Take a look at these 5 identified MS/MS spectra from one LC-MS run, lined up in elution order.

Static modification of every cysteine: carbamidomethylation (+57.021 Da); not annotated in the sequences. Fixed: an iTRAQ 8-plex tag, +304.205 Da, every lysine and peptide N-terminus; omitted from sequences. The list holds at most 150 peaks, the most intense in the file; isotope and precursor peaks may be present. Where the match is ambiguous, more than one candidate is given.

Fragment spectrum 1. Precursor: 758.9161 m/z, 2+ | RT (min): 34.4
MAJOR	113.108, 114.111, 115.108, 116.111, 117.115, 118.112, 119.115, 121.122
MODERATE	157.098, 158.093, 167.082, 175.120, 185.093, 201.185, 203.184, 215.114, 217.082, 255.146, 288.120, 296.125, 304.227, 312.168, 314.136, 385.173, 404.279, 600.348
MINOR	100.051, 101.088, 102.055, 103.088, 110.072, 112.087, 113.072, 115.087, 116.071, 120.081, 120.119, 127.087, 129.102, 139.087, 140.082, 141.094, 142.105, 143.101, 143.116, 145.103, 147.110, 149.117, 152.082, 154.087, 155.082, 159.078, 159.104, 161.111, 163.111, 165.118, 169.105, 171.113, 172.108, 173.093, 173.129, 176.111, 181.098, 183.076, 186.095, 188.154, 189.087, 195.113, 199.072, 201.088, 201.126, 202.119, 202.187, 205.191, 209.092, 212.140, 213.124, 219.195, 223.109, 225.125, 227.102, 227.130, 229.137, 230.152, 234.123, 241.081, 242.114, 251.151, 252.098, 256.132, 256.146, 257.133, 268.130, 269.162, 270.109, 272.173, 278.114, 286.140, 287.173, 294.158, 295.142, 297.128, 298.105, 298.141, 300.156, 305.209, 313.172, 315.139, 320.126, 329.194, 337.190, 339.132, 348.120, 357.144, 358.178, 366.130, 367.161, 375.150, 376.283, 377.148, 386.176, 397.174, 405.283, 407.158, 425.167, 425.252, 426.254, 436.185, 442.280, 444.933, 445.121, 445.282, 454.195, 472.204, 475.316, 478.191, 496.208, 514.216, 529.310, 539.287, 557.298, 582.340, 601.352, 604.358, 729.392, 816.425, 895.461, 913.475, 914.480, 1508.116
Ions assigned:
175.120	y1 +R
272.173	y2 +P
329.194	y3 +G
442.280	y4 +L
529.310	y5 +S
600.348	y6 +A
729.392	y7 +E
816.425	y8 +S
913.475	y9 +P
404.279	b1 +V
475.316	b2 +A
604.358	b3 +E
158.093	y1-NH3
255.146	y2-NH3
312.168	y3-NH3
425.252	y4-NH3
582.340	y6-H2O
895.461	y9-H2O
376.283	a1
270.109	internal SEA-H2O
288.120	internal SEA
296.125	internal EPS-H2O
298.141	internal AEP
314.136	internal EPS
375.150	internal SEAS
385.173	internal AEPS
472.204	internal PSEAS
102.055	E immonium
112.087	R-NH3 immonium
305.209	whole tag
113.108	reporter ion
114.111	reporter ion
115.108	reporter ion
116.111	reporter ion
117.115	reporter ion
118.112	reporter ion
119.115	reporter ion
120.119	reporter ion
121.122	reporter ion
256.146	y2-NH3 M+1
297.128	internal EPS-H2O M+1
313.172	y3-NH3 M+1
315.139	internal EPS M+1
386.176	internal AEPS M+1
405.283	b1 M+1
426.254	y4-NH3 M+1
601.352	y6 M+1
914.480	y9 M+1
First choice: VAEPSEASLGPR - 0.99

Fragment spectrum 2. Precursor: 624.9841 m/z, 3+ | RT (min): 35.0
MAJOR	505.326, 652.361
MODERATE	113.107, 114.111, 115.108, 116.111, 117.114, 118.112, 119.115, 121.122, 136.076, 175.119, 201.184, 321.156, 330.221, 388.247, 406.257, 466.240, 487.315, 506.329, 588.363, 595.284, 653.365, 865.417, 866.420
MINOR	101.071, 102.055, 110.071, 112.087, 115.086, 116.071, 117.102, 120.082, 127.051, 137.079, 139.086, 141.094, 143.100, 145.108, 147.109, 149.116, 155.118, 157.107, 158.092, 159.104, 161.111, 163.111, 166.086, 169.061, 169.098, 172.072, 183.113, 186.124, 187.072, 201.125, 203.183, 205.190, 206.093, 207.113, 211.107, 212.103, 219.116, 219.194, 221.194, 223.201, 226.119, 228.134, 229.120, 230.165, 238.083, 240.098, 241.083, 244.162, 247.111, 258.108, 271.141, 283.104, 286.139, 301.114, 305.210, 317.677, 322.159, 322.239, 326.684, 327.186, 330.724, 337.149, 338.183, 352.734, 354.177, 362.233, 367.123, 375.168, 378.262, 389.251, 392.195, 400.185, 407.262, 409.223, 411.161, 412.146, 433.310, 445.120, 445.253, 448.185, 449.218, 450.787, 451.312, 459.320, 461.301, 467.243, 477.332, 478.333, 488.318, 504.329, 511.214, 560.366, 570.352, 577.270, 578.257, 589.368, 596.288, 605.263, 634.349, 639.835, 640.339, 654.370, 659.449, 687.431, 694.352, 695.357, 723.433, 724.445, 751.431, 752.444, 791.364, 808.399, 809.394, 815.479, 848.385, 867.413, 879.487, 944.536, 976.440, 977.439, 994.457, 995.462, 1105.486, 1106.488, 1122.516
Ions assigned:
175.119	y1 +R
338.183	y2 +Y
409.223	y3 +A
466.240	y4 +G
595.284	y5 +E
694.352	y6 +V
808.399	y7 +N
865.417	y8 +G
994.457	y9 +E
1122.516	y10 +Q
406.257	b1 +T
505.326	b2 +V
652.361	b3 +M[Oxidation]
751.431	b4 +V
879.487	b5 +Q
157.107	y1-H2O
158.092	y1-NH3
321.156	y2-NH3
392.195	y3-NH3
449.218	y4-NH3
577.270	y5-H2O
578.257	y5-NH3
791.364	y7-NH3
848.385	y8-NH3
976.440	y9-H2O
977.439	y9-NH3
1105.486	y10-NH3
487.315	b2-H2O
588.363	b3-CH4SO
634.349	b3-H2O
687.431	b4-CH4SO
944.536	b6-CH4SO
378.262	a1
477.332	a2
723.433	a4
169.061	internal EG-H2O
172.072	internal GN
187.072	internal EG
201.125	internal VE-CO
211.107	internal VE-H2O
219.116	internal VM[Oxidation]-CO
228.134	internal VQ
229.120	internal VE
240.098	internal QE-H2O
247.111	internal VM[Oxidation]
258.108	internal QE
271.141	internal GNV
283.104	internal EGN-H2O
286.139	internal VEG
301.114	internal EGN
375.168	internal M[Oxidation]VQ
400.185	internal EGNV
101.071	Q immonium
102.055	E immonium
112.087	R-NH3 immonium
136.076	Y immonium
305.210	whole tag
113.107	reporter ion
114.111	reporter ion
115.108	reporter ion
116.111	reporter ion
117.102	reporter ion
117.114	reporter ion
118.112	reporter ion
119.115	reporter ion
121.122	reporter ion
137.079	Y immonium M+1
322.159	y2-NH3 M+1
407.262	b1 M+1
467.243	y4 M+1
478.333	a2 M+1
488.318	b2-H2O M+1
506.329	b2 M+1
589.368	b3-CH4SO M+1
596.288	y5 M+1
653.365	b3 M+1
654.370	b3 M+2
695.357	y6 M+1
724.445	a4 M+1
752.444	b4 M+1
809.394	y7 M+1
866.420	y8 M+1
867.413	y8 M+2
995.462	y9 M+1
1106.488	y10-NH3 M+1
First choice: TVM[Oxidation]VQEGNVEGAYR - 0.99

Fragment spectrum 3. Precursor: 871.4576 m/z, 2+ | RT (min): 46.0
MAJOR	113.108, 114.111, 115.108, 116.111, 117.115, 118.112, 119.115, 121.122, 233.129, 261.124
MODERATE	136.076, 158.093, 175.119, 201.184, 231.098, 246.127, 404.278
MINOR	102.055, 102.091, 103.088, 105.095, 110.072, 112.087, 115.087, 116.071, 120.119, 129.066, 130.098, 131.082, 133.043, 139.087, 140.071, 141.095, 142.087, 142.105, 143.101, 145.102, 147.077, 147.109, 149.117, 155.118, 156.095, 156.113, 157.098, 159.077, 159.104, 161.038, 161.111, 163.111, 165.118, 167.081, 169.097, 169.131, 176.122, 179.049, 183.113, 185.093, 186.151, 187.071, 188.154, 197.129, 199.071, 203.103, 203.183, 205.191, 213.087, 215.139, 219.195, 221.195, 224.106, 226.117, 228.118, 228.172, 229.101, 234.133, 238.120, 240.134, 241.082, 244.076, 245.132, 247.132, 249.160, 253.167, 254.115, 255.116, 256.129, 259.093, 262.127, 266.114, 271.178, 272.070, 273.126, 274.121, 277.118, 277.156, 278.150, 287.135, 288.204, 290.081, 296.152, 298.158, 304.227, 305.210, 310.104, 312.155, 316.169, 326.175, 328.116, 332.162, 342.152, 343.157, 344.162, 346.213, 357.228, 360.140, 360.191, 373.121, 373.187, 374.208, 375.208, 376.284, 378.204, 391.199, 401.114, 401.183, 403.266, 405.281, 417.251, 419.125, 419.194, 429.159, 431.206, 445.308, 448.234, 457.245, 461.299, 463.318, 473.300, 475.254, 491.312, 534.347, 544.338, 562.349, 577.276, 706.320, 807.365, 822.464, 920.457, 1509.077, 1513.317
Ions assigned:
175.119	y1 +R
288.204	y2 +L
448.234	y3 +C
577.276	y4 +E
706.320	y5 +E
807.365	y6 +T
920.457	y7 +I
404.278	b1 +V
491.312	b2 +S
562.349	b3 +A
822.464	b5 +PY
158.093	y1-NH3
271.178	y2-NH3
431.206	y3-NH3
473.300	b2-H2O
544.338	b3-H2O
376.284	a1
463.318	a2
238.120	internal SAP-H2O
256.129	internal SAP
332.162	internal APY
360.140	internal TEE
360.191	internal YIT-H2O
374.208	internal PYI
378.204	internal YIT
401.114	internal EEC-H2O
419.125	internal EEC
419.194	internal SAPY
475.254	internal PYIT
102.055	E immonium
112.087	R-NH3 immonium
133.043	C(cam) immonium
136.076	Y immonium
305.210	whole tag
113.108	reporter ion
114.111	reporter ion
115.108	reporter ion
116.111	reporter ion
117.115	reporter ion
118.112	reporter ion
119.115	reporter ion
120.119	reporter ion
121.122	reporter ion
176.122	y1 M+1
375.208	internal PYI M+1
405.281	b1 M+1
First choice: VSAPYITEECLR - 0.99

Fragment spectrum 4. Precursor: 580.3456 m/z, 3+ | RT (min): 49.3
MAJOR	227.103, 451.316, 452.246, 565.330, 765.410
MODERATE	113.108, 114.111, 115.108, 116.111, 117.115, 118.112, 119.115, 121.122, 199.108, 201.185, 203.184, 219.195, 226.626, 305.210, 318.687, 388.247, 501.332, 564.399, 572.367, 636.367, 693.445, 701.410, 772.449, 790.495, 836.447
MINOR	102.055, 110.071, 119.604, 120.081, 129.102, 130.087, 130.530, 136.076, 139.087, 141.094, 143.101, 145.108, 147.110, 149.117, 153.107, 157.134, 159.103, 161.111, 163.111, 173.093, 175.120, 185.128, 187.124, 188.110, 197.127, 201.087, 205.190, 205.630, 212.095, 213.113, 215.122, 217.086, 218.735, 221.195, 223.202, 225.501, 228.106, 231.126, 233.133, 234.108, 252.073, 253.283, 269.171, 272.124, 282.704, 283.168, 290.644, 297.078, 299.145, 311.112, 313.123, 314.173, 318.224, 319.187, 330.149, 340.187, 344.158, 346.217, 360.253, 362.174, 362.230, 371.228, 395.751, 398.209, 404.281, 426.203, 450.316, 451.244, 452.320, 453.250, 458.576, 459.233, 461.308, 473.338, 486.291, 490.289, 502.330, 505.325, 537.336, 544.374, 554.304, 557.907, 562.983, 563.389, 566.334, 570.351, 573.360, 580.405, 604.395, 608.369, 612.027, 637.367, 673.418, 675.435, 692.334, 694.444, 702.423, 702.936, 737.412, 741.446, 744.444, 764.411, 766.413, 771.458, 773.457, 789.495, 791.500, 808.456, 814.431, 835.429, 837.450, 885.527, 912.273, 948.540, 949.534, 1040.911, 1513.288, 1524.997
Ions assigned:
451.316	y1 +K
564.399	y2 +L
282.704	y2²⁺
693.445	y3 +E
790.495	y4 +P
395.751	y4²⁺
452.246	b1 +M[Oxidation]
565.330	b2 +I
636.367	b3 +A
765.410	b4 +E
836.447	b5 +A
949.534	b6 +I
675.435	y3-H2O
501.332	b2-CH4SO
572.367	b3-CH4SO
701.410	b4-CH4SO
772.449	b5-CH4SO
885.527	b6-CH4SO
537.336	a2
608.369	a3
737.412	a4
808.456	a5
157.134	internal IA-CO
173.093	internal AE-CO
185.128	internal IA
199.108	internal PE-CO
201.087	internal AE
227.103	internal PE
272.124	internal AEA
314.173	internal IAE
340.187	internal IPE
102.055	E immonium
305.210	whole tag
113.108	reporter ion
114.111	reporter ion
115.108	reporter ion
116.111	reporter ion
117.115	reporter ion
118.112	reporter ion
119.115	reporter ion
121.122	reporter ion
228.106	internal PE M+1
452.320	y1 M+1
453.250	b1 M+1
502.330	b2-CH4SO M+1
566.334	b2 M+1
573.360	b3-CH4SO M+1
637.367	b3 M+1
694.444	y3 M+1
702.423	b4-CH4SO M+1
766.413	b4 M+1
773.457	b5-CH4SO M+1
791.500	y4 M+1
837.450	b5 M+1
First choice: M[Oxidation]IAEAIPELK - 0.99

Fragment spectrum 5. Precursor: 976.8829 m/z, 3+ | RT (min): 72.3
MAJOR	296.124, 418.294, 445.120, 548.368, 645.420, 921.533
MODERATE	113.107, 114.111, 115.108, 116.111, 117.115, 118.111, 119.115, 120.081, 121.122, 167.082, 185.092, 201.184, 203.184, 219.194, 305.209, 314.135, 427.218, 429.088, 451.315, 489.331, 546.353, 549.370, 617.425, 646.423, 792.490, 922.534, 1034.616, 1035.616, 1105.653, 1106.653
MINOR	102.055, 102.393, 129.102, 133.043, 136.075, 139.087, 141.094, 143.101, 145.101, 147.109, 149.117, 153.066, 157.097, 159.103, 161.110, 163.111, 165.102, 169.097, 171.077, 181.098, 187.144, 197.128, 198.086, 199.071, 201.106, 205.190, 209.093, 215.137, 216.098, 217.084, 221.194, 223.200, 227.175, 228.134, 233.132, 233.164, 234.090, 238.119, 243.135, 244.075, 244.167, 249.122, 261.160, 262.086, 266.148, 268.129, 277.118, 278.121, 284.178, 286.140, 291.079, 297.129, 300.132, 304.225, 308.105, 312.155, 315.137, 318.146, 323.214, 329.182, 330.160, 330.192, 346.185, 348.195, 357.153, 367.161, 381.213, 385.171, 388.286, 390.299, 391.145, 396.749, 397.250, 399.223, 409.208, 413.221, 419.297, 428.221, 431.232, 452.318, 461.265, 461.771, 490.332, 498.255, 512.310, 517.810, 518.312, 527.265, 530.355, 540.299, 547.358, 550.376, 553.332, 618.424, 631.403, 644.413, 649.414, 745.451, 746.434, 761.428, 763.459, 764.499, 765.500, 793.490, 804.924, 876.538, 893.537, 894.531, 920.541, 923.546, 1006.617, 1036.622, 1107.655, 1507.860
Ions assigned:
451.315	y1 +K
548.368	y2 +P
649.414	y3 +T
763.459	y4 +N
876.538	y5 +L
418.294	b1 +I
489.331	b2 +A
546.353	b3 +G
645.420	b4 +V
792.490	b5 +F
921.533	b6 +E
1034.616	b7 +I
1105.653	b8 +A
530.355	y2-H2O
631.403	y3-H2O
745.451	y4-H2O
746.434	y4-NH3
390.299	a1
617.425	a4
764.499	a5
893.537	a6
1006.617	a7
129.102	internal GV-CO
157.097	internal GV
167.082	internal PS-H2O
169.097	internal AP
185.092	internal PS
187.144	internal TL-CO
197.128	internal TL-H2O
198.086	internal NT-H2O
199.071	internal SE-H2O
215.137	internal TL
216.098	internal NT
217.084	internal SE
227.175	internal IL
228.134	internal LN
233.164	internal LF-CO
234.090	internal CT-CO
243.135	internal EI
244.075	internal CT-H2O
249.122	internal FE-CO
261.160	internal LF
262.086	internal CT
277.118	internal FE
296.124	internal PSE-H2O
308.105	internal FC
312.155	internal SEI-H2O
314.135	internal PSE
329.182	internal TLN
330.160	internal SEI
385.171	internal APSE
427.218	internal PSEI
540.299	internal PSEIL
102.055	E immonium
133.043	C(cam) immonium
305.209	whole tag
113.107	reporter ion
114.111	reporter ion
115.108	reporter ion
116.111	reporter ion
117.115	reporter ion
118.111	reporter ion
119.115	reporter ion
121.122	reporter ion
278.121	internal FE M+1
297.129	internal PSE-H2O M+1
315.137	internal PSE M+1
419.297	b1 M+1
428.221	internal PSEI M+1
452.318	y1 M+1
490.332	b2 M+1
547.358	b3 M+1
549.370	y2 M+1
550.376	y2 M+2
618.424	a4 M+1
646.423	b4 M+1
765.500	a5 M+1
793.490	b5 M+1
894.531	a6 M+1
922.534	b6 M+1
923.546	b6 M+2
1035.616	b7 M+1
1036.622	b7 M+2
1106.653	b8 M+1
1107.655	b8 M+2
First choice: IAGVFEIAPSEILFCTLNTPK - 0.99

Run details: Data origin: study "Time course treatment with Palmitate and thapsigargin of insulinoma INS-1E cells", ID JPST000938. Sample source (organism): Rattus rattus. Experimental condition: material: INS-1E insulinoma cells; strain: INS-1E. Digestion enzyme: trypsin. The peptide ions were fragmented by HCD; the mass spectrometer was LTQ Orbitrap Velos.